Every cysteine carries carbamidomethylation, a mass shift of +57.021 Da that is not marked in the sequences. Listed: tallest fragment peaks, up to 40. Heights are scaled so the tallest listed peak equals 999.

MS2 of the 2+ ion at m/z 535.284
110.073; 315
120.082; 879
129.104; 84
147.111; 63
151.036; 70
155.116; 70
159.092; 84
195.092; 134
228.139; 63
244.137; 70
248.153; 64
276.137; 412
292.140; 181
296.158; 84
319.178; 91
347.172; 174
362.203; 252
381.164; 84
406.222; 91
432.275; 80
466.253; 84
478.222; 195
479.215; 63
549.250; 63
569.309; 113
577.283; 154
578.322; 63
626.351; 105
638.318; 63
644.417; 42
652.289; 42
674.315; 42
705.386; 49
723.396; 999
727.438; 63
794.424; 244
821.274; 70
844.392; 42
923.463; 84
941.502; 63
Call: AGFAPGHWVK (99%)
Molecular formula: C52H72N14O11; Matched intensity: 72%; Bonds covered: 6 of 9; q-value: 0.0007; Neutral mass: 1068.553 Da; Order not fixed by the main ion series: A1-G2, H7-V9
Explained peaks: 723.40 -> y6, 120.08 -> imm. F, 276.14 -> b3, 110.07 -> imm. H, 362.20 -> y6(2+), 794.42 -> y7, 478.22 -> PGHW internal, 292.14 -> PGH internal, 347.17 -> b4, 569.31 -> y4, 626.35 -> y5, 319.18 -> a4, 129.10 -> y1-18, 159.09 -> imm. W, 923.46 -> b9, 147.11 -> y1, 941.50 -> y8

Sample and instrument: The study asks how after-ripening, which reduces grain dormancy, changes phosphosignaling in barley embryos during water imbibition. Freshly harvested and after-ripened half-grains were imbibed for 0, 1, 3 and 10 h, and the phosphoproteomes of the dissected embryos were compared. Sample conditions: organism: Hordeum vulgare; strain: Golden Promise; material: embryo; extract: phosphopeptide enrichment (HAMMOC, titania). Proteins were proteolysed with trypsin. Instrument | TripleTOF 5600.